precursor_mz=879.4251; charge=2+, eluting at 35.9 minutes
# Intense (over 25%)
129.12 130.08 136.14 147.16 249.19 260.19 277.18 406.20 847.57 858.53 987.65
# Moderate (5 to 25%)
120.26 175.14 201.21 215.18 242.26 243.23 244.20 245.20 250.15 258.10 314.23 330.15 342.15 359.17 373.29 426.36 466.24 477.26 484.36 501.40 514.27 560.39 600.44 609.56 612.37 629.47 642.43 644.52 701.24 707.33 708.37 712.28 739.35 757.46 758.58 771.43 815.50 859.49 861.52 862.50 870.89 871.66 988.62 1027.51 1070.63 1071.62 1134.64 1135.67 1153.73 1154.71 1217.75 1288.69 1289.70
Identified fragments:
147.16  y1 +K
260.19  y2 +I
373.29  y3 +L
501.40  y4 +Q
629.47  y5 +Q
757.46  y6 +Q
858.53  y7 +T
987.65  y8 +E
1134.64  y9 +M[Oxidation]
277.18  b2 +YL
406.20  b3 +E
477.26  b4 +A
771.43  b6 +M[Oxidation]M[Oxidation]
129.12  y1-H2O
484.36  y4-NH3
612.37  y5-NH3
249.19  a2
758.58  y6 13C
859.49  y7 13C
988.62  y8 13C
1135.67  y9 13C
Match: YLEAM[Oxidation]M[Oxidation]ETQQQLIK
P(correct): 0.99
Modified residues: oxidation on M5 and oxidation on M6 | Elemental formula: C75H124N18O26S2 | Calculated monoisotopic mass: 1756.8376 Da | Precursor error: -1.1 ppm | Intensity explained: 46% | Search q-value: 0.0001 | From protein: Sorting nexin-2 (A0A913Y7U5)

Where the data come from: The specimen is from Exaiptasia diaphana. The sample: material: host tissue fraction (symbionts removed). Protease for the digest: trypsin. The spectra come from Orbitrap Fusion Lumos, and fragmentation was by HCD. Fragments were measured at unit resolution, so match them within 0.5 m/z.